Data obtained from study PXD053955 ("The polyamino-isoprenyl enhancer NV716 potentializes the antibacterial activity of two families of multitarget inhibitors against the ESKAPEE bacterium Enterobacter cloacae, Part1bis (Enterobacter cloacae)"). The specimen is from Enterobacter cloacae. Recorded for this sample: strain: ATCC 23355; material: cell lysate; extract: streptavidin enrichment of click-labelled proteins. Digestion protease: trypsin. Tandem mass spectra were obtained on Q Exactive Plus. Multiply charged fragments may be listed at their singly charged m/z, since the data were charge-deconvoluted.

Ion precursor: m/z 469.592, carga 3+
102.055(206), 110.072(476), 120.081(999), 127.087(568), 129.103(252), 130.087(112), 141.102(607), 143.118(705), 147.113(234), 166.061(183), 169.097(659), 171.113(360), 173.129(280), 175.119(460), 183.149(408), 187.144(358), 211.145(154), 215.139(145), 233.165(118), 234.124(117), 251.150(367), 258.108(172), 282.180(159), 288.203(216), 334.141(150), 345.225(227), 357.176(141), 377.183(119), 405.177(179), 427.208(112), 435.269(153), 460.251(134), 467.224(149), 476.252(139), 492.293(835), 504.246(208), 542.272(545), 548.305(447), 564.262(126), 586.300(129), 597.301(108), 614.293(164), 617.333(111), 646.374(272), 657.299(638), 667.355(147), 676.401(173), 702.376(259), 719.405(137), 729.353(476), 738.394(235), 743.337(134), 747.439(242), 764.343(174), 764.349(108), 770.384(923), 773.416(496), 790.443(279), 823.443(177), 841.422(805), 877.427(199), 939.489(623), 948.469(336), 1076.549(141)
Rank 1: VAADFLAK[Carbamyl]NTSVK (prob. 90%)
Theoretical neutral mass: 1405.7565 Da
Explained intensity: 28%
Backbone bonds with an ion: 7 of 12
Observed mass: 1405.754 Da
Residues the ladder does not order: V1-A2, A3-D4, N9-V12
Explained peaks: Imm-F = 120.081 | y1-18 = 129.103 | y1-17 = 130.087 | a2 = 143.118 | y1 = 147.113 | b2 = 171.113 | int(AAD) = 258.108 | int(ADF) = 334.141 | b4 = 357.176 | int(AADF) = 405.177 | a5 = 476.252 | b5 = 504.246 | y5 = 548.305 | b6 = 617.333 | y6-17 = 702.376 | y6 = 719.405 | y7-17 = 773.416 | y7 = 790.443